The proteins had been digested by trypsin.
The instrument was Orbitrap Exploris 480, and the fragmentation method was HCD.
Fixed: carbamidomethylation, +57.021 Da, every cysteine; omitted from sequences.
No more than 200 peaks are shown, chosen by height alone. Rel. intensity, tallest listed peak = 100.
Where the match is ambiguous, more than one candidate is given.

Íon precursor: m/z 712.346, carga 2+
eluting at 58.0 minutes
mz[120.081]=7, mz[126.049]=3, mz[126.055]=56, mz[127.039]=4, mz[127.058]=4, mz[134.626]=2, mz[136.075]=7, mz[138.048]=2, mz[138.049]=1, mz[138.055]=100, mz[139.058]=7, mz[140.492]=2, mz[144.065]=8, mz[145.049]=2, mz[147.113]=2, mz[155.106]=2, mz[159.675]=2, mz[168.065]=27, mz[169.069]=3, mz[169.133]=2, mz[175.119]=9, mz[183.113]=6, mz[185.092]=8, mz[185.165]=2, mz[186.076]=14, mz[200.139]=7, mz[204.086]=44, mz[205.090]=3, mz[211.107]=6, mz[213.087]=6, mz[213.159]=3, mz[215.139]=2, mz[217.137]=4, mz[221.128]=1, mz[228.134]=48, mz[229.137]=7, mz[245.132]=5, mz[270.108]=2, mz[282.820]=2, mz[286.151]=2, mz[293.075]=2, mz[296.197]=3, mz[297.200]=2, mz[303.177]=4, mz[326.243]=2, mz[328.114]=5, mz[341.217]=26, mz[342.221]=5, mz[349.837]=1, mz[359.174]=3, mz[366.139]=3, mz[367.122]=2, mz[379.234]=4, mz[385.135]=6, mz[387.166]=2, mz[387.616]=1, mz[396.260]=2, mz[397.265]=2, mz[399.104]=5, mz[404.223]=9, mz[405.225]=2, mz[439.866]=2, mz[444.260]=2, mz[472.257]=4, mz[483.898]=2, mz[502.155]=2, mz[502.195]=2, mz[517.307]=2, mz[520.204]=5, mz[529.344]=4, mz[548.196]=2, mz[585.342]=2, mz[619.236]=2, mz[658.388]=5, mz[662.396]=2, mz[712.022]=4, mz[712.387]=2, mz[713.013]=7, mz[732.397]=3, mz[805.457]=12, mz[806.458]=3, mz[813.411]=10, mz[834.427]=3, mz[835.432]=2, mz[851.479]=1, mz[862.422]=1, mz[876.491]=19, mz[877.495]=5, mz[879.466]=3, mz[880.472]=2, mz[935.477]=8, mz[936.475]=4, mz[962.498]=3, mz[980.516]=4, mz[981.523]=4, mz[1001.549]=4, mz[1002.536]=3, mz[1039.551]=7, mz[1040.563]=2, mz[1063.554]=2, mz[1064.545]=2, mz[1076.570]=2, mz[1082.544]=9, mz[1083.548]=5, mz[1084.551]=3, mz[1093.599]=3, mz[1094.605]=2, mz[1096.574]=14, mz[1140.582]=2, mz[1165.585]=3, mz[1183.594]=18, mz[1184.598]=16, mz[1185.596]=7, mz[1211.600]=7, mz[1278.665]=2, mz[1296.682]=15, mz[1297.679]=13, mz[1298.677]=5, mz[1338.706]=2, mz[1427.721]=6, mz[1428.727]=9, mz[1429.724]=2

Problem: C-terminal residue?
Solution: Arginine, symbol R.

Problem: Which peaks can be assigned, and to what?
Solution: 120.081 (imm(F)) | 136.075 (imm(Y)) | 175.119 (y1) | 185.092 (a2) | 213.087 (b2) | 286.151 (y2-NH3) | 303.177 (y2) | 328.114 (b3) | 367.122 (b4-H2O) | 385.135 (b4) | 520.204 (a5) | 529.344 (y4) | 548.196 (b5) | 619.236 (b6) | 658.388 (y5) | 805.457 (y6) | 806.458 (y6 iso1) | 876.491 (y7) | 877.495 (y7 iso1) | 1039.551 (y8) | 1040.563 (y8 iso1) | 1096.574 (y9) | 1211.600 (y10)

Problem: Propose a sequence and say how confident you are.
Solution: DPDGYAFELIQR 0.99

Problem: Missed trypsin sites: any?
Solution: Missed sites: 0.

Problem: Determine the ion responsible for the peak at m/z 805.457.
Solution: The ion y6 accounts for m/z 805.457: the last 6 residues (FELIQR), charge 1+.

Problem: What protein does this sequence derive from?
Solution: Lactoylglutathione lyase (GLYI-10, A0A0R0I5Z8, Glycine max), residues 171 to 182; the same sequence is also encoded elsewhere (other genes: 1).